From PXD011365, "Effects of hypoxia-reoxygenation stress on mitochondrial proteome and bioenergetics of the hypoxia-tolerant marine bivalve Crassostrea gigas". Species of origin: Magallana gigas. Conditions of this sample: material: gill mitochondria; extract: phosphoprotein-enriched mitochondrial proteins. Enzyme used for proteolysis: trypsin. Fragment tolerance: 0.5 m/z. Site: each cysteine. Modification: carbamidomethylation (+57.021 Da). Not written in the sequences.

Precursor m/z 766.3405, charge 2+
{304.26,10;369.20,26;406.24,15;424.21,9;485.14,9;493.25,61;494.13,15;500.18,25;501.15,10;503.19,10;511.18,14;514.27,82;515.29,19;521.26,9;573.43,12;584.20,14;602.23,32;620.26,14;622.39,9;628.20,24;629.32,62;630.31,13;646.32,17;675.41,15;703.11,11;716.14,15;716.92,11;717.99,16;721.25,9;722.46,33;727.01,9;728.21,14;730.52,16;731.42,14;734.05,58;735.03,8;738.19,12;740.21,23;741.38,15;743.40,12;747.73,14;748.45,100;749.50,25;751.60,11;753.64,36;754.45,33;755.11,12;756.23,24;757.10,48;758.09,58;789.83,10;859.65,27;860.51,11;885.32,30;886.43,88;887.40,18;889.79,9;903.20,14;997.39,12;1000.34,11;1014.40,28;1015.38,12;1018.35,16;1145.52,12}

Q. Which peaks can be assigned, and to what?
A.
  304.26 y2
  369.20 b3-H2O
  500.18 b4-H2O
  514.27 y4
  515.29 y4 13C
  573.43 y9 2+
  628.20 b5-H2O
  629.32 y5
  630.31 y5 13C
  646.32 b5
  756.23 b6-H2O
  757.10 prec-H2O 2+
  885.32 b7-H2O
  886.43 y7
  887.40 y7 13C
  997.39 y8-NH3
  1000.34 b8-H2O
  1014.40 y8
  1015.38 y8 13C
  1018.35 b8
  1145.52 y9

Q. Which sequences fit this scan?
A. EQEMQQEDPIER (0.99)